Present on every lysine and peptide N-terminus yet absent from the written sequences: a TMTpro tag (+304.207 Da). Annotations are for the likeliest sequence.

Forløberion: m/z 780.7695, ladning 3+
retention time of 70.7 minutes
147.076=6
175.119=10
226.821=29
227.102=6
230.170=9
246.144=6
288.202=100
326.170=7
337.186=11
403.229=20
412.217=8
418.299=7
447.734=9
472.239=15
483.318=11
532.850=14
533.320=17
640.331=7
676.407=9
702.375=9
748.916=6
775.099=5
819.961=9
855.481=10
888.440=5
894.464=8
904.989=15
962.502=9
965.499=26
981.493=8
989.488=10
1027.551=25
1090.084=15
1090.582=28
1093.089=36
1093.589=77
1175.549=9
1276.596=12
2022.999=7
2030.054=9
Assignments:
175.119  y1 +R
288.202  y2 +L
403.229  y3 +D
702.375  y6 +AID
888.440  y8 +GE
989.488  y9 +T
1175.549  y11 +GE
1276.596  y12 +T
418.299  b1 +L
533.320  b2 +D
483.318  b3++ +K
532.850  b4++ +V
676.407  b7++ +TGE
819.961  b10++ +TGE
855.481  b11++ +A
Peptide call: LDKVTGETGEAIDDLR
Certainty: 0.99
Other contenders: none in contention
Calculated mass: 2339.2829 Da
Precursor mass error: +1.6 ppm
Explained intensity: 39%
Bond coverage: 12 of 15
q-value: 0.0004
Measured neutral mass: 2339.287 Da
Residues the ladder does not order: G6-E7, G9-E10, I12-D13

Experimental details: Enzymatic digestion was performed using trypsin. Mass spectrometer: Orbitrap Fusion Lumos.